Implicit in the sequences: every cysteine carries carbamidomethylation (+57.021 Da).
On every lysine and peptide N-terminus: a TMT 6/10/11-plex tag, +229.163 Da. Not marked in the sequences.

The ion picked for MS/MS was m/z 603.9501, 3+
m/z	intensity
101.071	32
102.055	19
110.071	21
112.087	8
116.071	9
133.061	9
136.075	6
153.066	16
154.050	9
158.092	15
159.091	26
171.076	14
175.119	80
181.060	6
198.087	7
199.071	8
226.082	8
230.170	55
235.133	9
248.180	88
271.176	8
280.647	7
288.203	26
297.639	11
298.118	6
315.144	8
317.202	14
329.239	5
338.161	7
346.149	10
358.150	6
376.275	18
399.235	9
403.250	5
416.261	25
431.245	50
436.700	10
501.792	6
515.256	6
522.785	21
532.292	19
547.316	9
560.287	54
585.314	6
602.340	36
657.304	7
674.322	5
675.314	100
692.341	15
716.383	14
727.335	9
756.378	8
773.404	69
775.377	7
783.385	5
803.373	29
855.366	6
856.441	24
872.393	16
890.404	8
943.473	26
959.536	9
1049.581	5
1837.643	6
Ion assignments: 175.119 -> y1+ | 288.203 -> y2+ | 416.261 -> y3+ | 602.340 -> y4+ | 716.383 -> y5+ | 773.404 -> y6+ | 317.202 -> b1+ | 431.245 -> b2+ | 560.287 -> b3+ | 675.314 -> b4+ | 803.373 -> b5+ | 890.404 -> b6+ | 158.092 -> y1-NH3+ | 271.176 -> y2-NH3+ | 399.235 -> y3-NH3+ | 585.314 -> y4-NH3+ | 756.378 -> y6-NH3+ | 856.441 -> y7-CH4SO+ | 943.473 -> y8-CH4SO+ | 657.304 -> b4-H2O+ | 872.393 -> b6-H2O+ | 403.250 -> a2+ | 532.292 -> a3+ | 775.377 -> a5+ | 315.144 -> WQ internal | 358.150 -> GNW internal | 101.071 -> immonium Q | 102.055 -> immonium E | 112.087 -> immonium R-NH3 | 159.091 -> immonium W | 230.170 -> intact tag
Candidate peptides: {"SNEDQSM(+15.99)GNWQIR": 0.99}
Monoisotopic mass: 1808.8315 Da
Intensity explained: 68%
Backbone bonds with an ion: 12 of 12
Protein match: Prelamin-A/C (Lmna, P48678)
Position in protein: 458-470

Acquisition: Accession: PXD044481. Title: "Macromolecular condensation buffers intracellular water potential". Taxon: Mus musculus. The protease used was trypsin. Note that the data were acquired on Q Exactive with HCD fragmentation.